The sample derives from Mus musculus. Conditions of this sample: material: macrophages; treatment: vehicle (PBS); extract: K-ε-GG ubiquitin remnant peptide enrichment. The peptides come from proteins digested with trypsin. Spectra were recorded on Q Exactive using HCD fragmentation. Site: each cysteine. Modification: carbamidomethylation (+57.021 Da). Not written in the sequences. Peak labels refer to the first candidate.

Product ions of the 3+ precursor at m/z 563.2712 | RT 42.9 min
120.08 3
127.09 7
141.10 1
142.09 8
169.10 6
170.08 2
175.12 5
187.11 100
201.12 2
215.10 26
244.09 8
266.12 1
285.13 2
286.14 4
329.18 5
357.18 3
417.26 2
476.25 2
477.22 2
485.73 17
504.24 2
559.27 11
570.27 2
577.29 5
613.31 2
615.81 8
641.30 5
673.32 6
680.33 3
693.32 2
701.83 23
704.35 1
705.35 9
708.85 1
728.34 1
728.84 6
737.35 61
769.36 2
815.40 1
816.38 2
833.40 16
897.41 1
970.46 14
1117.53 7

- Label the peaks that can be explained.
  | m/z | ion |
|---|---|
| 120.08 | immonium F |
| 175.12 | y1 |
| 187.11 | a2 |
| 215.10 | b2 |
| 244.09 | int(AGD) |
| 266.12 | int(HQ) |
| 285.13 | int(FH) |
| 286.14 | b3 |
| 357.18 | int(AGDI) |
| 417.26 | y2 |
| 477.22 | y6-17^2+ |
| 485.73 | y6^2+ |
| 559.27 | y7^2+ |
| 577.29 | y3 |
| 615.81 | y8^2+ |
| 673.32 | y9^2+ |
| 693.32 | y10-17^2+ |
| 701.83 | y10^2+ |
| 705.35 | y4 |
| 728.34 | y11-18^2+ |
| 728.84 | y11-17^2+ |
| 737.35 | y11^2+ |
| 816.38 | y5-17 |
| 833.40 | y5 |
| 970.46 | y6 |
| 1117.53 | y7 |

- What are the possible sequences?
  DVAGDIFHQQCK(gg)R - 99%

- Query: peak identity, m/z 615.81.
  m/z 615.81 is assigned as y8^2+, that is, the last 8 residues (IFHQQCKR), charge 2+.

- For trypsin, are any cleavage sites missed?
  No site was missed.

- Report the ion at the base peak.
  The ion observed at m/z 187.11 is a2. It represents the first 2 residues (DV), charge 1+, minus CO.